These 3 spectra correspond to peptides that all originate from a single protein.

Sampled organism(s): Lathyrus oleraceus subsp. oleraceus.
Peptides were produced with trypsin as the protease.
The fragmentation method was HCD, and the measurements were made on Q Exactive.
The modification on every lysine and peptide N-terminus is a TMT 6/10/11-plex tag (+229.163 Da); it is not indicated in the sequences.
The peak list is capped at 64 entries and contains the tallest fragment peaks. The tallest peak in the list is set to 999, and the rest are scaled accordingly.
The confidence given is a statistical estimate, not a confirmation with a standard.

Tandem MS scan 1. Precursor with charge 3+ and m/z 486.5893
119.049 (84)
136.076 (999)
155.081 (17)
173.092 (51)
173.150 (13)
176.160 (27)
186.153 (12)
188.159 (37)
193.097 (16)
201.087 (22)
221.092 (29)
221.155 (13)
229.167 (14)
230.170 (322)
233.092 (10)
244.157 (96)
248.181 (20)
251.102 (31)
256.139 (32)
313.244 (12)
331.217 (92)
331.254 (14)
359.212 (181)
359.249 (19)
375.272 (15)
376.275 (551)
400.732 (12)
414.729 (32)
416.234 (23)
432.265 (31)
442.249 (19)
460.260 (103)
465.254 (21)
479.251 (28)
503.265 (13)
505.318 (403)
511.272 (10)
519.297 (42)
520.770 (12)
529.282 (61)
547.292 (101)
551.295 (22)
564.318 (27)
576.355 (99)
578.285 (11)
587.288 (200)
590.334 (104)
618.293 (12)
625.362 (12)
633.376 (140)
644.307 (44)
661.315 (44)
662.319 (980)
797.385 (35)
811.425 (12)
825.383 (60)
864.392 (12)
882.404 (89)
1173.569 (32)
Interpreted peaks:
376.275,y1+ +K
505.318,y2+ +E
576.355,y3+ +A
633.376,y4+ +G
359.212,b1+ +E
460.260,b2+ +T
547.292,b3+ +S
662.319,b4+ +D
825.383,b5+ +Y
882.404,b6+ +G
359.249,y1-NH3+
244.157,y2-H2O++
442.249,b2-H2O+
529.282,b3-H2O+
644.307,b4-H2O+
864.392,b6-H2O+
331.217,a1+
432.265,a2+
519.297,a3+
797.385,a5+
173.092,internal-AE-CO
193.097,internal-YG-CO
201.087,internal-AE
221.092,internal-YG
136.076,Imm-Y
230.170,intact tag
Leading candidate: ETSDYGAEK - 0.99

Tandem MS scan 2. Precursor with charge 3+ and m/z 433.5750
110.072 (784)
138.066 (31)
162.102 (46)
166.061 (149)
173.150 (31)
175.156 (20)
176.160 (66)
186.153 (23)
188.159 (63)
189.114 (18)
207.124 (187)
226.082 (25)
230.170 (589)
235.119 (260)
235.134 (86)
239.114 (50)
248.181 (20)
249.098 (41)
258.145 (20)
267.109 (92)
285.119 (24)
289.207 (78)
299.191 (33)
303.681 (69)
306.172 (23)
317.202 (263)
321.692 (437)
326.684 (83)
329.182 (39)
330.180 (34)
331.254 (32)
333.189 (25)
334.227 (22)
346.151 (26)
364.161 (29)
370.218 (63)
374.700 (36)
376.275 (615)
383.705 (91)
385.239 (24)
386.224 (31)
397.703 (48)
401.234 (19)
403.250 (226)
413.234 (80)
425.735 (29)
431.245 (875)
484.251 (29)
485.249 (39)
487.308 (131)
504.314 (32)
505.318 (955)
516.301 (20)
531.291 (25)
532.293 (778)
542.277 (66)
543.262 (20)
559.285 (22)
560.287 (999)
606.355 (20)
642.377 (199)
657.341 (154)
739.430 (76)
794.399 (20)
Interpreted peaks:
376.275,y1+ +K
505.318,y2+ +E
642.377,y3+ +H
321.692,y3++
739.430,y4+ +P
370.218,y4++
317.202,b1+ +S
431.245,b2+ +N
560.287,b3+ +E
657.341,b4+ +P
794.399,b5+ +H
397.703,b5++
487.308,y2-H2O+
425.735,y5-H2O++
413.234,b2-H2O+
542.277,b3-H2O+
543.262,b3-NH3+
289.207,a1+
403.250,a2+
532.293,a3+
207.124,internal-PH-CO
235.119,internal-PH
239.114,internal-HE-CO
249.098,internal-HE-H2O
267.109,internal-HE
346.151,internal-EPH-H2O
364.161,internal-EPH
110.072,Imm-H
230.170,intact tag
Leading candidate: SNEPHEK - 0.99

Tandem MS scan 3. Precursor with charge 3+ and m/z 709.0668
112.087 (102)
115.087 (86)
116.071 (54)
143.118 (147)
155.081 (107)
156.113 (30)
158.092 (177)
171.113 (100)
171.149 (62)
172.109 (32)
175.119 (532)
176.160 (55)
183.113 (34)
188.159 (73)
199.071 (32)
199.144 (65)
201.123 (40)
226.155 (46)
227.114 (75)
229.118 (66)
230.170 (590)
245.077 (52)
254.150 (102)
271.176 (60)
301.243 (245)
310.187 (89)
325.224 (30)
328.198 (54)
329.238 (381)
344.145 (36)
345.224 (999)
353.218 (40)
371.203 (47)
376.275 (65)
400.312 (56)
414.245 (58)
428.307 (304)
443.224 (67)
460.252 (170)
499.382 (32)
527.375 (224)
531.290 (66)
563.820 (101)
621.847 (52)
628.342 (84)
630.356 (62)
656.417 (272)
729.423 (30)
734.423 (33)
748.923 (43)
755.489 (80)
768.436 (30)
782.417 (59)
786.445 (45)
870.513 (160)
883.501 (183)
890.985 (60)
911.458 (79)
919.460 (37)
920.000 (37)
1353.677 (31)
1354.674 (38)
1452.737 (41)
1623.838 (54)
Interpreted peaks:
175.119,y1+ +R
345.224,y3+ +GL
460.252,y4+ +D
531.290,y5+ +A
630.356,y6+ +V
729.423,y7+ +V
786.445,y8+ +G
883.501,y9+ +P
563.820,y11++ +SR
628.342,y12++ +E
329.238,b1+ +V
428.307,b2+ +V
527.375,b3+ +V
656.417,b4+ +E
755.489,b5+ +V
870.513,b6+ +D
621.847,b9++ +ESR
890.985,b15++
158.092,y1-NH3+
271.176,y2-NH3+
328.198,y3-NH3+
443.224,y4-NH3+
768.436,y8-H2O+
1353.677,y13-NH3+
1452.737,y14-NH3+
301.243,a1+
400.312,a2+
499.382,a3+
143.118,internal-VA-CO
155.081,internal-PG
171.113,internal-VA
171.149,internal-VV-CO
199.144,internal-VV
201.123,internal-VE-CO
229.118,internal-VE
245.077,internal-DE
254.150,internal-PGV
344.145,internal-EVD
353.218,internal-PGVV
112.087,Imm-R-NH3
230.170,intact tag
1354.674,y13-NH3+ 13C
Leading candidate: VVVEVDESRPGVVADGLR - 0.99

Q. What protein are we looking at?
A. Late embryogenesis abundant protein ECP63-like domain-containing protein (KIW84_031478, A0A9D4XRX4, Pisum sativum).

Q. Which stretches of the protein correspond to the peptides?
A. SNEPHEK (96-102), ETSDYGAEK (105-113), VVVEVDESRPGVVADGLR (374-391).

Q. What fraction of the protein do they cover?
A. The peptides cover 34 of the 426 residues, i.e. 8%.